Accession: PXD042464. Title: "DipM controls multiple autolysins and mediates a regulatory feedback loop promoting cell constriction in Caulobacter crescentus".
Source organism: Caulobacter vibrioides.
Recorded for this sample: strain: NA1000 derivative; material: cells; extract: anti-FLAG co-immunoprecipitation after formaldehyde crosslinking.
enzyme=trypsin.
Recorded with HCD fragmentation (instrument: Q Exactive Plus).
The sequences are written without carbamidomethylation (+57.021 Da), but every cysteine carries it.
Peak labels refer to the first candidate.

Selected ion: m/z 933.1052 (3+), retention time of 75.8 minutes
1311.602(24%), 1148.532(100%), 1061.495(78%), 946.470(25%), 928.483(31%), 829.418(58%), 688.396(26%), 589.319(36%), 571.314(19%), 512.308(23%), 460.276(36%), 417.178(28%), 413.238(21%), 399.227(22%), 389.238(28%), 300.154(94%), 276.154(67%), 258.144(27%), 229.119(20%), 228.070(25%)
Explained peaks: 276.154 is y2+ +EK; 389.238 is y3+ +I; 460.276 is y4+ +A; 589.319 is y5+ +E; 688.396 is y6+ +V; 946.470 is y8+ +EE; 1061.495 is y9+ +D; 1148.532 is y10+ +S; 1311.602 is y11+ +Y; 300.154 is b3+ +ALD; 413.238 is b4+ +L; 512.308 is b5+ +V; 829.418 is b8+ +DAM; 928.483 is b9+ +V; 258.144 is y2-H2O+; 571.314 is y5-H2O+; 229.119 is internal LD; 417.178 is internal VDAM
Best match: ALDLVDAMVVAADDSYSDEEVEAIEK
Conf.: 99%
PTMs: none
Molecular formula: C119H189N27O48S
Theoretical neutral mass: 2796.2899 Da
Error: +1.4 ppm
Share of listed intensity explained: 94%
Bonds covered: 14 of 25
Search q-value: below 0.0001
Observed mass: 2796.294 Da